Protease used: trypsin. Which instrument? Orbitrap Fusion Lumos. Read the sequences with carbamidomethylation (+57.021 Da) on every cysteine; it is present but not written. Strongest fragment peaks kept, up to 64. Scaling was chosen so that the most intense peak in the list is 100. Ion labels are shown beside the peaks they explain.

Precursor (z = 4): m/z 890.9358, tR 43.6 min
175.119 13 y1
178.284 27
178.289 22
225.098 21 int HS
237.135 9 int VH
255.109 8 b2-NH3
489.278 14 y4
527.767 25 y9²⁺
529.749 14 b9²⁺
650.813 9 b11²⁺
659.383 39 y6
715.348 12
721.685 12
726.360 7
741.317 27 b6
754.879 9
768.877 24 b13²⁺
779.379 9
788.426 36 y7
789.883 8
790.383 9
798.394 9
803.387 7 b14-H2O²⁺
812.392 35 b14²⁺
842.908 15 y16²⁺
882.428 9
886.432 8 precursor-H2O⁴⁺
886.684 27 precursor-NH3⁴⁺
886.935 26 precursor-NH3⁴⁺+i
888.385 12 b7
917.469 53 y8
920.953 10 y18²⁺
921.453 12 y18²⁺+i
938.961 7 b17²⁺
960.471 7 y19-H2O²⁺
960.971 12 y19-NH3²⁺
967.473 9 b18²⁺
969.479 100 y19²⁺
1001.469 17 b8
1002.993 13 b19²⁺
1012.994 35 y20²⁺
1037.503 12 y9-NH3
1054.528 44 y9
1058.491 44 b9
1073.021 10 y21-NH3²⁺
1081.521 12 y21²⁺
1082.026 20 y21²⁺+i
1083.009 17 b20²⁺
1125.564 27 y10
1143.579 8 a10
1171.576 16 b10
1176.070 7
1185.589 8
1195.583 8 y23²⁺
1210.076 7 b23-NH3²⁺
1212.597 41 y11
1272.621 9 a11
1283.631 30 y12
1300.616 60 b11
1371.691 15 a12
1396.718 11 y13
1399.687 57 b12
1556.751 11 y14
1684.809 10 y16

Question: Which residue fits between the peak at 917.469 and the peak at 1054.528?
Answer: The distance between the peaks is 137.059, which fits the residue mass of histidine (H), 137.059.

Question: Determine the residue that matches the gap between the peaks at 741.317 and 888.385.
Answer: The residue mass of phenylalanine (F) is 147.068, which matches the gap of 147.068.

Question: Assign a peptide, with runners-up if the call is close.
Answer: DRPEQDFLGIEVHSPGVGACLASAHEEGLSNLR, 99%

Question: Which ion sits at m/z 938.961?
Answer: The peak at m/z 938.961 is assigned to b17²⁺, which represents the first 17 residues (DRPEQDFLGIEVHSPGV), charge 2+.